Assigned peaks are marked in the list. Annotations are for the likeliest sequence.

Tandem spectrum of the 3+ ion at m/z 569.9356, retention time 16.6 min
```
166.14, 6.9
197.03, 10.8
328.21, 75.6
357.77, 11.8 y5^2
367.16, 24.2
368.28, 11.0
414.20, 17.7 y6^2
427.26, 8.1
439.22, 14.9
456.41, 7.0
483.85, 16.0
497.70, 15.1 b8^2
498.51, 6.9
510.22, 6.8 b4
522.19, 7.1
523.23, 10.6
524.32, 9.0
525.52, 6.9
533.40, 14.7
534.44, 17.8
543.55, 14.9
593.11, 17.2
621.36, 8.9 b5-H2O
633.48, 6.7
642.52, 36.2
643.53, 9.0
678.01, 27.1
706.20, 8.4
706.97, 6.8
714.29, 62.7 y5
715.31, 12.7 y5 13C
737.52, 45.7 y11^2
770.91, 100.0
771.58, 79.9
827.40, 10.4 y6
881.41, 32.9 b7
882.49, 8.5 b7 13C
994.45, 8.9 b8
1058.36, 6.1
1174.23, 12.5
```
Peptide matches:
#1 SFFKEEIIYEC[+57.0215]DK | 0.85
Modifications: carbamidomethylation on C11
Elemental formula: C78H114N16O25S
Calculated mass: 1706.7862 Da
Share of listed intensity explained: 30%
Bond coverage: 4 of 12
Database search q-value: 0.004
Taxon: Homo sapiens
Specificity: one end was not made by the enzyme

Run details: Derived from Homo sapiens. Experimental condition: material: plasma; extract: pull-down eluate, SDS-PAGE gel band, trypsin and chymotrypsin in-gel digest; fraction: gel spot 5. The protease here was trypsin. Data were collected with CID fragmentation on LTQ Orbitrap. Fragment m/z values are accurate only to about 0.5.